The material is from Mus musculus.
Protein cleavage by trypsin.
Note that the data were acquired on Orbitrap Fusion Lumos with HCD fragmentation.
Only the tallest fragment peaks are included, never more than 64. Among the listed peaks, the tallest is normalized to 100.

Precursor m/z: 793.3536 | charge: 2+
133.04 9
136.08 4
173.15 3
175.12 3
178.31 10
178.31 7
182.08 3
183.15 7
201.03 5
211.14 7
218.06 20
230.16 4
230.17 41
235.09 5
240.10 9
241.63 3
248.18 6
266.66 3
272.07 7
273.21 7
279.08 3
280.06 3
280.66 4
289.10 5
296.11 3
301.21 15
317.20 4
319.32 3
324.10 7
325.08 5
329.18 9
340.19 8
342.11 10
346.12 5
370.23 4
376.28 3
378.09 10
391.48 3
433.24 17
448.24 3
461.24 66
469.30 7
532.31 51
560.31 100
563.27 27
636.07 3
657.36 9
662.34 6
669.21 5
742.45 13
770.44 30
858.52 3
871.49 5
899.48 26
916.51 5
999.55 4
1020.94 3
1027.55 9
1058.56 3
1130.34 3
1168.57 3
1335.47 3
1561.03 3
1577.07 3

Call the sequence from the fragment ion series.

A precursor at m/z 793.3536 with charge 2+ means a neutral mass of 1584.693 Da.

Stepping through the b ions from the N-terminus, beginning from a proton (1.007):
b1 301.21: +300.20 = A with the terminal +229.16
b2 461.24: +160.03 = C(+57.02)
b3 560.31: +99.07 = V
b4 657.36: +97.05 = P
b5 770.44: +113.08 = L/I
b6 899.48: +129.04 = E
b7 1027.55: +128.07 = Q
Mass difference, last b ion to MH+ minus H2O: 540.14 = a gap of unknown composition

These singly charged ions give only part of the sequence: [TMT6plex]-AC[Carbamidomethyl]VPLEQ[540.14]. L is written for L/I.

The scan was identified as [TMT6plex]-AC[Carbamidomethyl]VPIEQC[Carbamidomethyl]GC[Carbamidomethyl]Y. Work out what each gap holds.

540.14 Da is C[Carbamidomethyl]GC[Carbamidomethyl]Y, whose residues add up to 540.146.
Whole peptide: calculated 1584.694 Da, measured 1584.693.

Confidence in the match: confident
Peaks accounted for:
182.08	y1
342.11	y2
301.21	b1
461.24	b2
560.31	b3
657.36	b4
770.44	b5
899.48	b6
1027.55	b7
324.10	y2-H2O
273.21	a1
433.24	a2
532.31	a3
742.45	a5
871.49	a6
999.55	a7
183.15	internal PI-CO
211.14	internal PI
218.06	internal C[Carbamidomethyl]G
289.10	internal QC[Carbamidomethyl]
340.19	internal PIE
346.12	internal QC[Carbamidomethyl]G
378.09	internal C[Carbamidomethyl]GC[Carbamidomethyl]
133.04	imm(C(cam))
136.08	imm(Y)
230.17	whole tag